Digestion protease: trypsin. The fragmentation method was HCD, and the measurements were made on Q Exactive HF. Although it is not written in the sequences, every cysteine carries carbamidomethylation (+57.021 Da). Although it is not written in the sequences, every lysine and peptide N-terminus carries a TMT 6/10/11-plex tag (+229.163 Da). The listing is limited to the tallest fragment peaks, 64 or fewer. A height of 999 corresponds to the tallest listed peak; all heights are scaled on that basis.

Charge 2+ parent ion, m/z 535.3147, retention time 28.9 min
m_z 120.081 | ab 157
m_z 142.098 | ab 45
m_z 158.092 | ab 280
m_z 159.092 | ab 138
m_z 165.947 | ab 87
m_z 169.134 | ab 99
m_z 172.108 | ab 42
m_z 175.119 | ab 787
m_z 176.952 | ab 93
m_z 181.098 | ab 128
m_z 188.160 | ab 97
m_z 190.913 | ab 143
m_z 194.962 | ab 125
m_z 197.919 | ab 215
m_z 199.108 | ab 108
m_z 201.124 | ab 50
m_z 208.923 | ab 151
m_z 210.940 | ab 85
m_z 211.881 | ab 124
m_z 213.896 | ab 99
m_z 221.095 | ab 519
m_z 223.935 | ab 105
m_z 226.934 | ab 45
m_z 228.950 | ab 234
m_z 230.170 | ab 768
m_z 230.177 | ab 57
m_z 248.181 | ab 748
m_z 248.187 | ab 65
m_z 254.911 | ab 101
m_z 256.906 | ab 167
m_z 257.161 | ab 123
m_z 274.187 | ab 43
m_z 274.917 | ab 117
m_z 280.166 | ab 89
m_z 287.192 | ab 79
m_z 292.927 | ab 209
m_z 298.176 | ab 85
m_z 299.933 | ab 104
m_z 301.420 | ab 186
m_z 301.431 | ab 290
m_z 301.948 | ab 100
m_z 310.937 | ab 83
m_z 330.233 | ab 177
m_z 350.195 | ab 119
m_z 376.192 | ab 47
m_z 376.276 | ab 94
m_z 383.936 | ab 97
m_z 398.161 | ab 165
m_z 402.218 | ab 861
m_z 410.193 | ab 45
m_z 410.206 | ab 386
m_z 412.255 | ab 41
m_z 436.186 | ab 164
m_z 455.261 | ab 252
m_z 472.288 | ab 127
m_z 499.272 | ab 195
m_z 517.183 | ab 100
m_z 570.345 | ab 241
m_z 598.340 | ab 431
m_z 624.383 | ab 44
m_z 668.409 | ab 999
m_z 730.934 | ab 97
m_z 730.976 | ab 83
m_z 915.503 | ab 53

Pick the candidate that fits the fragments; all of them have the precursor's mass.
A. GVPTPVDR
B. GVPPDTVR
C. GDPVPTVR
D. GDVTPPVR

C (GDPVPTVR). Matched b and y ions: 2 for A, 3 for B, 8 for C and 5 for D.

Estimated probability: 98%
Peak labels: 175.119 -> y1, 274.187 -> y2, 472.288 -> y4, 668.409 -> y6, 287.192 -> b1, 402.218 -> b2, 499.272 -> b3, 598.340 -> b4, 158.092 -> y1-NH3, 257.161 -> y2-NH3, 455.261 -> y4-NH3, 570.345 -> a4, 280.166 -> internal VPT-H2O, 298.176 -> internal VPT, 230.170 -> whole tag